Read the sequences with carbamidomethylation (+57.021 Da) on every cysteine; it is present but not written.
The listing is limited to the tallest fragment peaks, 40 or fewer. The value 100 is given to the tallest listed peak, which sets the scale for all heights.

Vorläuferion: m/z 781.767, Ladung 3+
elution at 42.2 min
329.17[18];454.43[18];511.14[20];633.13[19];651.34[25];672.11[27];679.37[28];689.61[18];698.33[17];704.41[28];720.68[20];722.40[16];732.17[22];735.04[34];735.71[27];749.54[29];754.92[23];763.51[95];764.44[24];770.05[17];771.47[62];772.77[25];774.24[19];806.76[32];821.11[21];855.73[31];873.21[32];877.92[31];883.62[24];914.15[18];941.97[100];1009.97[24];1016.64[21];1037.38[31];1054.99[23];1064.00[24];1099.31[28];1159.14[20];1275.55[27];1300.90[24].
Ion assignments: y9 (873.21), b3 (329.17), b15++ (735.71), b16++ (771.47), b17++ (821.11), b18++ (877.92), b19++ (941.97), b11 or b23++ (1099.31)
Top candidate: SKIIGIDLGTTNSAVAVLEGGEAK - 0.90
PTMs: none | Monoisotopic mass: 2342.2693 Da | Cleavages seen: 6 of 23 | Source protein: Chaperone protein DnaK (dnaK, A0A2T5ILN3) | Location: 2-25 | Species: Trichococcus patagoniensis | Neutral mass: 2342.279 Da | Residues whose order the peaks leave open: S1-I3, I4-V15, G20-K24

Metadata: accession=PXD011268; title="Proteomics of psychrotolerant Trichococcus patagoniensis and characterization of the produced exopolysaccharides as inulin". Sample: Trichococcus patagoniensis. Conditions of this sample: strain: DSM 18806T; material: cells; treatment: growth at 30 °C; extract: French press lysate, in-gel tryptic digest; fraction: gel slice c. The digest was prepared with trypsin. MS2 spectra: CID, acquired on LTQ Orbitrap. MS2 resolution: low (0.5 m/z tolerance).